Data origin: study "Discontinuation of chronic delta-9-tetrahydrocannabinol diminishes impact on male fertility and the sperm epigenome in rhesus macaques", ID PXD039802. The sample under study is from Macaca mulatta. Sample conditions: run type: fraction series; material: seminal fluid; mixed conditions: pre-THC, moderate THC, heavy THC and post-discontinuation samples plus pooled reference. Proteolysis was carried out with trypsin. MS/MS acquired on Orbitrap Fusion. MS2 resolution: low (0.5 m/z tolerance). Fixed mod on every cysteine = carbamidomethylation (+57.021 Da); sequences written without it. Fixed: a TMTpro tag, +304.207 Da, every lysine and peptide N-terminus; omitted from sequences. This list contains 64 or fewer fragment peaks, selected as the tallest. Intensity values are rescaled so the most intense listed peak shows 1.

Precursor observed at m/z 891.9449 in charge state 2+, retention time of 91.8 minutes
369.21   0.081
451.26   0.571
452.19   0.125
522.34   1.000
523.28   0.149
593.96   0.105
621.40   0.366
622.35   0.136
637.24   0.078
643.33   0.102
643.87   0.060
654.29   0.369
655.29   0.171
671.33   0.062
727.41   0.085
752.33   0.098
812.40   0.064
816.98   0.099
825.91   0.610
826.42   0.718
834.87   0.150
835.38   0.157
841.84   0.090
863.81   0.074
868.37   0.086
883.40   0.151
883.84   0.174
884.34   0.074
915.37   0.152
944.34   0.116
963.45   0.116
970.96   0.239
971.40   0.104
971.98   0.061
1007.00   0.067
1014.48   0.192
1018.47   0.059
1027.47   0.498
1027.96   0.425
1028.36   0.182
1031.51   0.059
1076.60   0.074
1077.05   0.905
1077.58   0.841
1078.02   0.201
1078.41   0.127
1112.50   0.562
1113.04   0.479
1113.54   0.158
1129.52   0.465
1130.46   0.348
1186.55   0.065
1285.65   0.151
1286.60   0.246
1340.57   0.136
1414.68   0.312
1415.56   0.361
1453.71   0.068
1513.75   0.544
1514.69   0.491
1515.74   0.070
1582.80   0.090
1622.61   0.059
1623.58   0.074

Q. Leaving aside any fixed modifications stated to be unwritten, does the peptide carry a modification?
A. No modification to report.

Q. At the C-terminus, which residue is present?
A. Asparagine (N)

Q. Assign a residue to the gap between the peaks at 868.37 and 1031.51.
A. With a residue mass of 163.06, tyrosine (Y) matches the gap of 163.14.

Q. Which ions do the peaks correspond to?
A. y3 = 369.21; y6 = 654.29; y8 = 868.37; y9 = 1031.51; b4 = 915.37; b5 = 1014.48; b6 = 1129.52; b7 = 1186.55; b8 = 1285.65; b9 = 1414.68; b10 = 1513.75; b11++ = 825.91; y6-NH3 = 637.24; b6-NH3 = 1112.50; b3 or y7-NH3 = 752.33; y6 isotope = 655.29; b6 isotope = 1130.46; b10 isotope = 1514.69

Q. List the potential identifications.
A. FNWYVDGVEVHN (99%)

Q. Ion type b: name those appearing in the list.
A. b4, b5, b6, b7, b8, b9, b10 and b11.

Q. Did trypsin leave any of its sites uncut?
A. No missed sites.